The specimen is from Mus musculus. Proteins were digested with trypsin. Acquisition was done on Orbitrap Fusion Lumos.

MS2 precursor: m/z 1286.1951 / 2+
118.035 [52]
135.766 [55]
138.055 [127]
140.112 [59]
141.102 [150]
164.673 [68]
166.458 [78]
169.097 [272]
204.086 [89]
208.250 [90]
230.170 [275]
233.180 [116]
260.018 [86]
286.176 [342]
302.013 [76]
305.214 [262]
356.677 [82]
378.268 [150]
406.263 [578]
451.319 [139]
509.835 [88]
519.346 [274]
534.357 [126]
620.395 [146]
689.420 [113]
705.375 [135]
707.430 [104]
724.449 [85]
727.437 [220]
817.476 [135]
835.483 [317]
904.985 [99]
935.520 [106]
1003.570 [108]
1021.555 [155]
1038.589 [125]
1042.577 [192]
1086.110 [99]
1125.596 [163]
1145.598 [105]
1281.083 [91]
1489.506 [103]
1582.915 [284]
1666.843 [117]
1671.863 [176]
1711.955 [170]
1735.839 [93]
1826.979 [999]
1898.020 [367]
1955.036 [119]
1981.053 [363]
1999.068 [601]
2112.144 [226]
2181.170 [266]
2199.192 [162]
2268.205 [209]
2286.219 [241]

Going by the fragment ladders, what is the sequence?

For precursor m/z 1286.1951 and charge 2+: neutral mass 2570.376 Da.

b series, N-terminal end first, starting from the mass of a proton (1.007):
b1 406.263: +405.256 = T with the terminal +304.21
b2 519.346: +113.083 = L/I
b3 620.395: +101.049 = T
b4 707.430: +87.035 = S
b5 835.483: +128.053 = Q
b6 1021.555: +186.072 = W
b8 1582.915: +561.360 = a gap that fits E + K(+304.21) (order open)
b9 1711.955: +129.040 = E
b10 1826.979: +115.024 = D
b11 1898.020: +71.041 = A
b12 1999.068: +101.048 = T
b13 2112.144: +113.076 = L/I
b14 2199.192: +87.048 = S
b15 2286.219: +87.027 = S
Last b -> MH+ - H2O (whole peptide): 267.15 = a gap, not read here

Result: [+304.2071]-TLTSQW(561.360 Da)EDATLSS(267.15 Da), incomplete where a mass is shown. Mass does not tell L from I, so L stands for either.

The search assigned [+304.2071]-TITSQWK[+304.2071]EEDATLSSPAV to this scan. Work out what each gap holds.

561.360: K[+304.2071]E, 561.345 by calculation
267.15: PAV, 267.158 by calculation
Total: 2570.372 Da calculated, 2570.376 Da from the precursor.

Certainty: 0.99
Peak assignments:
141.102  internal PA-CO
169.097  internal PA
286.176  y3
305.214  cleaved tag
378.268  a1
406.263  b1
519.346  b2
620.395  b3
689.420  b4-H2O
707.430  b4
817.476  b5-H2O
835.483  b5
904.985  b10-H2O++
1021.555  b6
1582.915  b8
1711.955  b9
1826.979  b10
1898.020  b11
1981.053  b12-H2O
1999.068  b12
2112.144  b13
2181.170  b14-H2O
2199.192  b14
2268.205  b15-H2O
2286.219  b15